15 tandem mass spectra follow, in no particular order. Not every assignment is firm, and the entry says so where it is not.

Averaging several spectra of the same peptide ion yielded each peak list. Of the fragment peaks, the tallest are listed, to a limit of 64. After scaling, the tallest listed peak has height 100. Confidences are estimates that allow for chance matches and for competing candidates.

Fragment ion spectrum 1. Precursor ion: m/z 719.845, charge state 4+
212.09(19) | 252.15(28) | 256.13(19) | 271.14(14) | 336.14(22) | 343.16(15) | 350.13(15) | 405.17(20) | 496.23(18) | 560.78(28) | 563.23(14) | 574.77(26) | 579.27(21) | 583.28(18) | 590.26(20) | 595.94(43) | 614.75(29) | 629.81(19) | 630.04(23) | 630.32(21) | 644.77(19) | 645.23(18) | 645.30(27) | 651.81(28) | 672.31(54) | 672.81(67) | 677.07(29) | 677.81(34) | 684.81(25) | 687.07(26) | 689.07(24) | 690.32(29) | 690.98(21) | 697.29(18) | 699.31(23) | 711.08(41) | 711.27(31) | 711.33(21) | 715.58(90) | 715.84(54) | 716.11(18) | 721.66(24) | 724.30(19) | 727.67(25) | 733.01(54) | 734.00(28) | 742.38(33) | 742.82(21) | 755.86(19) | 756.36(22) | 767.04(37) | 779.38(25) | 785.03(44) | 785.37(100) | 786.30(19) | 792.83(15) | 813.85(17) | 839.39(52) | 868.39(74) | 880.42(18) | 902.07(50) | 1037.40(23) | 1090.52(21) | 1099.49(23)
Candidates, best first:
#1 ATTSYGVQGDIHHHDHAAVHIHSSGNK | 0.90
Mods: none
Annotated peaks:
y22+++ isotope 785.37
prec-NH3++++ 715.58
y24+++ 868.39
y20+++ 733.01
prec-NH3++++ isotope 715.84
y23+++ 839.39
y25+++ 902.07
y22+++ 785.03
y13-H2O++ 677.81
y7+ 742.38
y19+++ 690.32
y11++ 560.78
y20-NH3++ 1090.52
b3-H2O+ 256.13
b4-H2O+ 343.16
b6-H2O+ 563.23

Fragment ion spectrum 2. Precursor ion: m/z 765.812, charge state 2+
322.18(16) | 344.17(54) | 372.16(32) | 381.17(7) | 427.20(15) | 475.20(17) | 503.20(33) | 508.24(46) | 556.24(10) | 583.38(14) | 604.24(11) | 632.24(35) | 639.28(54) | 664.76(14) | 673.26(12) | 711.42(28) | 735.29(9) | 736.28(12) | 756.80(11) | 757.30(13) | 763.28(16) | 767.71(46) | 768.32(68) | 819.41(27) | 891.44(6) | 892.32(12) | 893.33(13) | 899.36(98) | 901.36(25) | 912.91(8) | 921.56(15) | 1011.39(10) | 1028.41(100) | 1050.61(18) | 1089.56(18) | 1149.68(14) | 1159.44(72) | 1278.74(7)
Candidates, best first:
#1 AGGWMEMEMGEFR | 0.99
Mods: none
Annotated peaks:
y8+ 1028.41
y7+ 899.36
y9+ 1159.44
y6+ 768.32
a4+ 344.17
y5+ 639.28
y4+ 508.24
b6+ 632.24
b5+ 503.20
b4+ 372.16
a5+ 475.20
b7+ 763.28
y2+ 322.18
y10-NH3++ 664.76
b8+ isotope 893.33
prec-H2O++ isotope 757.30
y10++ 673.26
b8+ 892.32
a6+ 604.24
prec-H2O++ 756.80
a7+ 735.29

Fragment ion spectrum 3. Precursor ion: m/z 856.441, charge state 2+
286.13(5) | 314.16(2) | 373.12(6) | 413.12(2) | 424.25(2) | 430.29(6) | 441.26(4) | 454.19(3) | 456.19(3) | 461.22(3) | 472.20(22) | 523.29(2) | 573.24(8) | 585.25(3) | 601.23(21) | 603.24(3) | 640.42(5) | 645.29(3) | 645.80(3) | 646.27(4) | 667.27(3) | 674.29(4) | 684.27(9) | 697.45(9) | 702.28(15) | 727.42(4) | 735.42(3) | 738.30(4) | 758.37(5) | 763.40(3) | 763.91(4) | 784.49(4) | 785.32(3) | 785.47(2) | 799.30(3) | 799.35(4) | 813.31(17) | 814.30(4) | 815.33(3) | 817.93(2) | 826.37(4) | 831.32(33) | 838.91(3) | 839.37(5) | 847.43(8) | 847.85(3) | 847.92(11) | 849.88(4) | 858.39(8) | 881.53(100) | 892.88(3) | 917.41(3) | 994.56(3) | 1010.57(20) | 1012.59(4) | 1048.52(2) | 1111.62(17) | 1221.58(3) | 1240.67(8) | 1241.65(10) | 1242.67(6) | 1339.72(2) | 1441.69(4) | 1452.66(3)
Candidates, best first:
#1 AN[Deamidated]GEVETEPSGPLAVLK | 0.99
Mods: deamidation on N2
Annotated peaks:
y9+ 881.53
b8+ 831.32
b5+ 472.20
b6+ 601.23
y10+ 1010.57
b8-H2O+ 813.31
y11+ 1111.62
b7+ 702.28
prec-NH3++ 847.92
y12+ isotope 1241.65
y7+ 697.45
b7-H2O+ 684.27
y12+ 1240.67
prec-H2O++ 847.43
a6+ 573.24
y12+ 2nd isotope 1242.67
y4+ 430.29
b4+ 373.12
y6+ 640.42
internal GEV 286.13
y8+ 784.49
b8-NH3+ 814.30
a7+ 674.29
y9++ 441.26
y15++ isotope 763.91
y15++ 763.40
b5-H2O+ 454.19
b15+ 1452.66
internal PSGPLA 523.29
y13+ 1339.72

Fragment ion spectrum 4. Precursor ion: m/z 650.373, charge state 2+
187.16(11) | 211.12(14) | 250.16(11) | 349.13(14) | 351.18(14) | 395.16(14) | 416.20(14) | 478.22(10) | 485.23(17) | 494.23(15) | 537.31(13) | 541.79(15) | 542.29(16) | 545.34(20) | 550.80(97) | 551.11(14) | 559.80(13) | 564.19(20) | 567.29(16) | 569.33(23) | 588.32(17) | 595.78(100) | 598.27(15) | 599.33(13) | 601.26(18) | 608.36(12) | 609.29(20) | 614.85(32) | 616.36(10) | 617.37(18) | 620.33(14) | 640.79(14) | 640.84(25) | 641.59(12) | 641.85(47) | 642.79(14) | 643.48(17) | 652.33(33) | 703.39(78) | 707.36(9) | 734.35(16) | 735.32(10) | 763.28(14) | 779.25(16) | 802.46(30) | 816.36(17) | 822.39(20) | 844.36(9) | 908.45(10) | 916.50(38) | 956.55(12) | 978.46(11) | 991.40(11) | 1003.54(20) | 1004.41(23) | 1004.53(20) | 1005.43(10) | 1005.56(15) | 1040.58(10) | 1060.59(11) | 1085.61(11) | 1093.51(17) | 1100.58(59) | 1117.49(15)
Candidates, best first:
#1 AKPSNVSASAIVR | 0.99
Mods: none
Annotated peaks:
y11++ 550.80
y7+ 703.39
y11+ 1100.58
prec-NH3++ 641.85
y9+ 916.50
y12++ 614.85
y8+ 802.46
y10+ 1003.54
y5+ 545.34
internal PSNVS 485.23
y11-NH3++ 542.29
y11-H2O++ 541.79
y6-NH3+ 599.33
y6+ 616.36

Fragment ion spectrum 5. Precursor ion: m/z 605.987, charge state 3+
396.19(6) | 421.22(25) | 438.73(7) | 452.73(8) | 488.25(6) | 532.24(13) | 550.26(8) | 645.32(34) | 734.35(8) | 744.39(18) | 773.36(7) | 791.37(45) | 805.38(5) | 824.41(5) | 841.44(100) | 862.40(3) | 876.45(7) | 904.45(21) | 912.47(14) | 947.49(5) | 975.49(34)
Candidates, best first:
#1 AVGHGAGPSGLAPVLQNDR | 0.90
Mods: none
Annotated peaks:
y7+ 841.44
b10+ 791.37
y5+ 645.32
b12+ 975.49
y7++ 421.22
b11+ 904.45
y6+ 744.39
y8+ 912.47
y4+ 532.24
b7+ 550.26
b11++ 452.73
b9+ 734.35
a11+ 876.45
b10-H2O+ 773.36
b10++ 396.19
b12++ 488.25
y7-NH3+ 824.41
a12+ 947.49

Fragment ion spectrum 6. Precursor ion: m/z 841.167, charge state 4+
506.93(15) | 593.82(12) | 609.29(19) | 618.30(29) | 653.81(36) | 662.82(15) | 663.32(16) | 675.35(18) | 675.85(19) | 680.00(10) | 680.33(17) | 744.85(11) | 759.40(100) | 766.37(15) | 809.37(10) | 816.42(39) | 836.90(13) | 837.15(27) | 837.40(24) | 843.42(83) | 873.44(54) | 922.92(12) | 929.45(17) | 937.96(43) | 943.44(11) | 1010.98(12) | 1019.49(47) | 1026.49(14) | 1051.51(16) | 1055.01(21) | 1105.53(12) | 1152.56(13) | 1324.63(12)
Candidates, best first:
#1 AVDPPHSAYLTTAYENNPAYAETSVRPISAR | 0.90
Mods: none
Annotated peaks:
y14++ 759.40
y16++ 873.44
y18++ 1019.49
y17++ 937.96
y15++ 816.42
b13-H2O++ 653.81
b12-H2O++ 618.30
prec-NH3++++ isotope 837.15
prec-NH3++++ 2nd isotope 837.40
y19++ 1055.01
y12++ isotope 675.85
y12++ 675.35
y17-NH3++ 929.45
y18+++ isotope 680.33
b13++ isotope 663.32
b10+ 1051.51
b13++ 662.82
b11+ 1152.56
prec-NH3++++ 836.90
y11++ 593.82
y18-NH3++ 1010.98
b17++ 922.92
b13+ 1324.63
y20++ 1105.53
y18+++ 680.00

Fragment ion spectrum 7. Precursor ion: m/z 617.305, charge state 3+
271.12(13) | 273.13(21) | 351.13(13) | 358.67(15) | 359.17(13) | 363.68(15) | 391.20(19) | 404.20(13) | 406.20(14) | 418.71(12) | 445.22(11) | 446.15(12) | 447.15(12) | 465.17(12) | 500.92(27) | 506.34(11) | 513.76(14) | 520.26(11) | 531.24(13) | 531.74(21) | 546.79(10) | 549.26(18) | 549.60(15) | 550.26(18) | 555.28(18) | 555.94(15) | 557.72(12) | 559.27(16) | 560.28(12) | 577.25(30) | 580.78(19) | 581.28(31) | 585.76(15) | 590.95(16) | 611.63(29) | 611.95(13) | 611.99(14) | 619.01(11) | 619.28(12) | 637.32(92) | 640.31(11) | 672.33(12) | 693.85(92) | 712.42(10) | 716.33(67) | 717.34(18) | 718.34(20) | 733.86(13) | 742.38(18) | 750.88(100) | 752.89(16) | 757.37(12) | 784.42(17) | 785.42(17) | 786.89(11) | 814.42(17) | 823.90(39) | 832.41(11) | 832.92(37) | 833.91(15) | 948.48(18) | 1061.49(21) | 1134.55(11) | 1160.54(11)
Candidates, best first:
#1 DAYNLIVAHHPGASPC[Carbamidomethyl]K | 0.99
Mods: carbamidomethylation on C16; Protein: Malate synthase, glyoxysomal (LIP, P49081); Organism: Zea mays
Annotated peaks:
y14++ 750.88
y13++ 693.85
y12++ 637.32
y7+ 716.33
y15-NH3++ 823.90
b5+ 577.25
prec-NH3+++ 611.63
y14+++ 500.92
y10+ 1061.49
internal YNL 391.20
y11++ 580.78
y15+++ 555.28
y7+ isotope 717.34
y14-NH3++ 742.38
a5+ 549.26
b10-NH3++ 559.27
y7++ 358.67
y3+ 404.20
y7++ isotope 359.17
y10++ 531.24
b4-H2O+ 446.15
b6-H2O+ 672.33
y6+ 619.28
b4-NH3+ 447.15
y11+ 1160.54
b10+ 1134.55
y15++ 832.41
internal VAHH 445.22

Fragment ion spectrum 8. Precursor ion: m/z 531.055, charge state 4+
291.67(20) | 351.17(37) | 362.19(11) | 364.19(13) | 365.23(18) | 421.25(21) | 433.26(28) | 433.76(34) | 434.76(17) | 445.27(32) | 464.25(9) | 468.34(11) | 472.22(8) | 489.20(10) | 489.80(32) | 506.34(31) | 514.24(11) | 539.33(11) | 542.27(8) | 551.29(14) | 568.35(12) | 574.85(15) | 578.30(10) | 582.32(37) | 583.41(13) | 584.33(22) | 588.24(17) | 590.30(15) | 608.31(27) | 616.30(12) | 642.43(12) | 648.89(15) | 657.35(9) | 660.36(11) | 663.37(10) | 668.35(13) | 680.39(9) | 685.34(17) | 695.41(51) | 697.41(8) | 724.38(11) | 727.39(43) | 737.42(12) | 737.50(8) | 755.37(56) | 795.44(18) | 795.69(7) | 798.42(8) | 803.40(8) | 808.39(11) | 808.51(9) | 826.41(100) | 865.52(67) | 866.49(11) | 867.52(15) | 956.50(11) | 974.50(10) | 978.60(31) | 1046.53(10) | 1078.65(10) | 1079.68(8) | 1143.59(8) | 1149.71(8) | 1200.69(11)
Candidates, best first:
#1 AAAHLSGFAFAVIGIIHLAGGK | 0.99
Mods: none
Annotated peaks:
b9+ 826.41
y9+ 865.52
b8+ 755.37
y7+ 695.41
a8+ 727.39
b4+ 351.17
y10++ 489.80
y5+ 445.27
y10+ 978.60
y9++ 433.26
b7+ 608.31
internal GIIH 421.25
y6++ 291.67
b7-H2O+ 590.30
y12++ 574.85
b6+ 551.29
b9-H2O+ 808.39
y20+++ 660.36
y11++ 539.33
y8+ 808.51
b5+ 464.25
b14++ 657.35
a9+ 798.42
b12+ 1143.59

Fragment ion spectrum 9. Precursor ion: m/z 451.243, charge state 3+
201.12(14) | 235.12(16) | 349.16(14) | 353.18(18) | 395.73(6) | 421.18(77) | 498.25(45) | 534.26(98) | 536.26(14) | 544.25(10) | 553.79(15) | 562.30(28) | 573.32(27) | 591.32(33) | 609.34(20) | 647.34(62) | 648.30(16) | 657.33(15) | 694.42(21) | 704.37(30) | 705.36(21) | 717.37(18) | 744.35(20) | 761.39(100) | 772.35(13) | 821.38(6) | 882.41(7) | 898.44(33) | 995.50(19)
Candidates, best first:
#1 DLKPHNLLMDR | 0.99
Mods: none
Annotated peaks:
y6+ 761.39
y4+ 534.26
y3+ 421.18
y5+ 647.34
y8++ 498.25
b5+ 591.32
y7+ 898.44
y9++ 562.30
b6+ 705.36
y6-NH3+ 744.35
y8+ 995.50
b6++ 353.18
internal PH 235.12
y9-NH3++ 553.79
a2+ 201.12
internal PHN 349.16

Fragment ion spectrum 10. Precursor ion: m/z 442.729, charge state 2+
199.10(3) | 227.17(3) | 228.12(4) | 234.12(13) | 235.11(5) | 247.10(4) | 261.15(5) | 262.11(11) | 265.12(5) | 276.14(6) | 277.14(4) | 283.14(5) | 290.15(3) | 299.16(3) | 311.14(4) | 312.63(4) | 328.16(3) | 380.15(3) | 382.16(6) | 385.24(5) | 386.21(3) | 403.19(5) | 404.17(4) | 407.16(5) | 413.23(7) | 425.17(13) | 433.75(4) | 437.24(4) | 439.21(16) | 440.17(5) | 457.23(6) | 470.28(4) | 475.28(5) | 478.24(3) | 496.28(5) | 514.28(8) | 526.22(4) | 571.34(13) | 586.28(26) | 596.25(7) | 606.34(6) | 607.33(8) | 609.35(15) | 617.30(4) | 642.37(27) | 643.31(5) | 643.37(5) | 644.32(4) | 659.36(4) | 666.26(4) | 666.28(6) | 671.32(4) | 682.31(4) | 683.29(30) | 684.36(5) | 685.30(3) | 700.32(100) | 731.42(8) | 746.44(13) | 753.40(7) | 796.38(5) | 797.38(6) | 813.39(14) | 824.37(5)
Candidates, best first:
#1 AINFYEK | 0.98
Mods: none
Annotated peaks:
y5+ 700.32
y5-NH3+ 683.29
y4+ 586.28
y3+ 439.21
y6+ 813.39
internal NFY 425.17
y2+ 276.14
internal FYE 440.17
y6-NH3+ 796.38
y5-H2O+ 682.31
b3+ 299.16

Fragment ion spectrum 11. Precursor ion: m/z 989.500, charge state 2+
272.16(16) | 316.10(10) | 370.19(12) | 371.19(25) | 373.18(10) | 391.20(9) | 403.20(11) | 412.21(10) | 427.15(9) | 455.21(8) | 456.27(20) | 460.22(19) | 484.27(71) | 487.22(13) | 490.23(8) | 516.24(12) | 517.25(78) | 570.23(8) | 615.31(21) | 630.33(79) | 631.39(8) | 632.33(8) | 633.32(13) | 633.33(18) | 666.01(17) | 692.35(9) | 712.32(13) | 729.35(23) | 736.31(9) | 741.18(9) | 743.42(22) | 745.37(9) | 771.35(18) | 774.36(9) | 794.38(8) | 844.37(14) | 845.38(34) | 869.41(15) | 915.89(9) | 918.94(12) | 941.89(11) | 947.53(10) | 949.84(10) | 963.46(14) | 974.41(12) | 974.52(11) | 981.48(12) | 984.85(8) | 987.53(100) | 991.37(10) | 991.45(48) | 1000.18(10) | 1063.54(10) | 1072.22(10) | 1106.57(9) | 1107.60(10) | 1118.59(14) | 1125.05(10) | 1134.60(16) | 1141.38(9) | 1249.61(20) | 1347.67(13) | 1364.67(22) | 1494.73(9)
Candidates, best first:
#1 AAVELMNDFPFIIGGMPR | 0.99
Mods: none
Annotated peaks:
y9+ 987.53
y6+ 630.33
y5+ 517.25
b5+ 484.27
b9+ 991.45
b4+ 371.19
b7+ 729.35
y7+ 743.42
b6+ 615.31
a5+ 456.27
y11+ 1249.61
y4+ 460.22
y10+ 1134.60
y2+ 272.16
a9+ 963.46
b8+ 844.37
b7-NH3+ 712.32
b9-NH3+ 974.41
y3+ 403.20
y13+ 1494.73

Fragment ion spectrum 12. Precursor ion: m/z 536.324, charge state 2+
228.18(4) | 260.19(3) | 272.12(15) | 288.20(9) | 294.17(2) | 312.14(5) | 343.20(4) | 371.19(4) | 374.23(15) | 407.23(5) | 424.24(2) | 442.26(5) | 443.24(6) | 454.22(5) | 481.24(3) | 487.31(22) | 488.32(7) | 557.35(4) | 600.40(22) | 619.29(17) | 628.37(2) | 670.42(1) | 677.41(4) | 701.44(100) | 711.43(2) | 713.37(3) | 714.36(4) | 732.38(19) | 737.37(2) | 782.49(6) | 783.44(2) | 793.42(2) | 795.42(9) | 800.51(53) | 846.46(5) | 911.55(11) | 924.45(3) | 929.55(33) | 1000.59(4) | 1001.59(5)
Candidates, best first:
#1 AAEVTLLNIK | 0.99
Mods: none
Annotated peaks:
y6+ 701.44
y7+ 800.51
y8+ 929.55
y5+ 600.40
y4+ 487.31
b3+ 272.12
y3+ 374.23
y8-H2O+ 911.55
b8-NH3+ 795.42
y4+ isotope 488.32
y7-H2O+ 782.49
internal EVTL 443.24
y9+ isotope 1001.59
b5-H2O+ 454.22
internal TLLN 442.26
y9+ 1000.59
a4+ 343.20
b4+ 371.19
y2+ 260.19

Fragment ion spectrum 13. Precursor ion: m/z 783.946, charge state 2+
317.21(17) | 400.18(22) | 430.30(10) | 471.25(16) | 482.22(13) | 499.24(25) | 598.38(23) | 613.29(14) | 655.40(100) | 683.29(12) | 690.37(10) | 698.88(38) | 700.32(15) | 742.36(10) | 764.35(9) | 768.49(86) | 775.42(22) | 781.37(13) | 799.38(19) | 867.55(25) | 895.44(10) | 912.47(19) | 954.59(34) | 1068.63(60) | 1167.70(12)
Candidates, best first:
#1 AVN[Deamidated]NVNSVIGPALIGK | 0.65
#2 AVNN[Deamidated]VNSVIGPALIGK | 0.35
Protein: Enolase 2 (ENO2, P42895); Organism: Zea mays
Annotated peaks, assuming the first:
y7+ 655.40
y8+ 768.49
y11+ 1068.63
y14++ 698.88
y10+ 954.59
b5+ 499.24
y9+ 867.55
y6+ 598.38
b4+ 400.18
prec-NH3++ 775.42
b9+ 912.47
b8+ 799.38
y3+ 317.21
a5+ 471.25
b7+ 700.32
b6+ 613.29
b5-NH3+ 482.22
b8-H2O+ 781.37
y12+ 1167.70
b7-NH3+ 683.29
b9-NH3+ 895.44
y14-NH3++ 690.37
y4+ 430.30

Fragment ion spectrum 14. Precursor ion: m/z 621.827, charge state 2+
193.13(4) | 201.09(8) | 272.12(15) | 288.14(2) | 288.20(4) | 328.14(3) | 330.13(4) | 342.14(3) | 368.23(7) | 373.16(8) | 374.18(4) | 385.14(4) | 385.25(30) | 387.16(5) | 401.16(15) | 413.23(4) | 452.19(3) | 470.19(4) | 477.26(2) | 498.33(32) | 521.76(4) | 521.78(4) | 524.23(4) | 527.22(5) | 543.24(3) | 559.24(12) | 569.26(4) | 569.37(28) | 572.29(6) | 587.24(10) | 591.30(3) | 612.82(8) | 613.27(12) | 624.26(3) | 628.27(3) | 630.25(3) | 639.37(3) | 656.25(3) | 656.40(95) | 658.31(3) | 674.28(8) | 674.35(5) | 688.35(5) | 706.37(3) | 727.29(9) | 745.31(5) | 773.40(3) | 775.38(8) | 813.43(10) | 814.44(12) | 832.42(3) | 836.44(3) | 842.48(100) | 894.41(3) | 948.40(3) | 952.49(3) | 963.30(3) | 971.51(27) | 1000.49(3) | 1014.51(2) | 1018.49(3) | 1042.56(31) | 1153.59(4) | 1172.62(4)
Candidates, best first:
#1 AEAEWSALPLR | 0.99
Mods: none
Annotated peaks:
y7+ 842.48
y6+ 656.40
y4+ 498.33
y9+ 1042.56
y3+ 385.25
y5+ 569.37
y8+ 971.51
b3+ 272.12
b4+ 401.16
a5+ 559.24
b5+ 587.24
b7-H2O+ 727.29
b2+ 201.09
b6+ 674.28
prec-H2O++ 612.82
y3-NH3+ 368.23
internal AEW 387.16
b7+ 745.31
y9++ 521.78
y10-H2O+ 1153.59
y7-NH3++ 413.23
y2+ 288.20
b6-H2O+ 656.25
y6-NH3+ 639.37
y8-H2O++ 477.26

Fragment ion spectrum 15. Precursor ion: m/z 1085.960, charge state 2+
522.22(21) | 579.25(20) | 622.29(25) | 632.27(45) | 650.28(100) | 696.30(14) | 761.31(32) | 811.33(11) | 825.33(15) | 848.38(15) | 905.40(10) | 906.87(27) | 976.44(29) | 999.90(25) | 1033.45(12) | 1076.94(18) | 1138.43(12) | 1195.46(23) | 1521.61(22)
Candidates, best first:
#1 ATWYGAPTGAGPDDDGGAC[Carbamidomethyl]GFK | 0.99
Mods: carbamidomethylation on C19
Annotated peaks:
b6+ 650.28
b6-H2O+ 632.27
y16++ 761.31
b10+ 976.44
y19++ 906.87
y20++ 999.90
a6+ 622.29
y12+ 1195.46
y16+ 1521.61
b4+ 522.22
b5+ 579.25
prec-H2O++ 1076.94
b8+ 848.38
y18++ 825.33
y7+ 696.30
b11+ 1033.45
y11+ 1138.43
y8+ 811.33
b9+ 905.40

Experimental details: The sample was prepared from Zea mays. The method of fragmentation was CID.